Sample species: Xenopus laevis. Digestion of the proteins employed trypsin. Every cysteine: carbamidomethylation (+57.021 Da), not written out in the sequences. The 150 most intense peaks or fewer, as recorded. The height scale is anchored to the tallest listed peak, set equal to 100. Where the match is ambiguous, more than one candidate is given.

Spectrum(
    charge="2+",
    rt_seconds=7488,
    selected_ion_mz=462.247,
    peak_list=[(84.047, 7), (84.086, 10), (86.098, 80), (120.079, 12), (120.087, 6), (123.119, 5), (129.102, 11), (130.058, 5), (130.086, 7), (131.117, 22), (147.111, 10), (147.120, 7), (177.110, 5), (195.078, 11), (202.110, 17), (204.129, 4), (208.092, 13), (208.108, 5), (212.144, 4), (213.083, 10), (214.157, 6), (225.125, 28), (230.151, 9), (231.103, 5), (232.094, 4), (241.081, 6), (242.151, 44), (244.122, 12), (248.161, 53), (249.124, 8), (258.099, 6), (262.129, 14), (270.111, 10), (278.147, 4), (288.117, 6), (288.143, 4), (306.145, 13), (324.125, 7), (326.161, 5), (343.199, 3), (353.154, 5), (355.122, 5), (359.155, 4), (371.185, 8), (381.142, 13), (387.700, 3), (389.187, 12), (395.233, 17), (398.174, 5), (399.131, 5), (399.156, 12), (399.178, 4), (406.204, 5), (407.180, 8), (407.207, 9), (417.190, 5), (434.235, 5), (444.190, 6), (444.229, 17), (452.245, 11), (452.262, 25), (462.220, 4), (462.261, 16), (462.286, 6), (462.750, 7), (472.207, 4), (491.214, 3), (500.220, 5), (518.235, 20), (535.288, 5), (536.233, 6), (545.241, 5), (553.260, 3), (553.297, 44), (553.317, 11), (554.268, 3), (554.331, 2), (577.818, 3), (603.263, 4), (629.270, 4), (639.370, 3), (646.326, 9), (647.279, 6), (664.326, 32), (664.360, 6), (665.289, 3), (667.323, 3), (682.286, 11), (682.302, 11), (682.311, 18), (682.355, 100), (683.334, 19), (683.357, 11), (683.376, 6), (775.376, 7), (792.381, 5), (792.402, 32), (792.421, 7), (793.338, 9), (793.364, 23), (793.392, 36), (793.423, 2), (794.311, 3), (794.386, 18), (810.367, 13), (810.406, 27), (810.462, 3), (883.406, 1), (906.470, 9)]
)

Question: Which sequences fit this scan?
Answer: LQETGFTK
Est. probability: 0.99

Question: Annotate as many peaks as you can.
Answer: 84.047 is imm E-H2O; 86.098 is imm L/I; 120.079 is imm F; 129.102 is y1-H2O; 130.086 is y1-NH3; 147.111 is y1; 214.157 is a2; 225.125 is b2-NH3; 230.151 is y2-H2O; 242.151 is b2; 248.161 is y2; 249.124 is int FT; 270.111 is int ETG-H2O; 288.117 is int ETG; 306.145 is int TGF; 343.199 is a3; 359.155 is int QET; 371.185 is b3; 395.233 is y3; 434.235 is y4-H2O; 452.245 is y4; 535.288 is y5-H2O; 553.297 is y5; 664.326 is y6-H2O; 665.289 is y6-NH3; 682.355 is y6; 683.357 is y6+i; 792.381 is y7-H2O; 793.364 is y7-NH3; 810.406 is y7

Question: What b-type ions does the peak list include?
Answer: b2 and b3.

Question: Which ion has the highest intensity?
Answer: Ion y6 is the peak at m/z 682.355: the last 6 residues (ETGFTK), charge 1+.

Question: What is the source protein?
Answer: Translationally-controlled tumor protein homolog (tpt1, Q7ZYF2), residues 78 to 85; the same sequence is also encoded elsewhere (other genes: 1).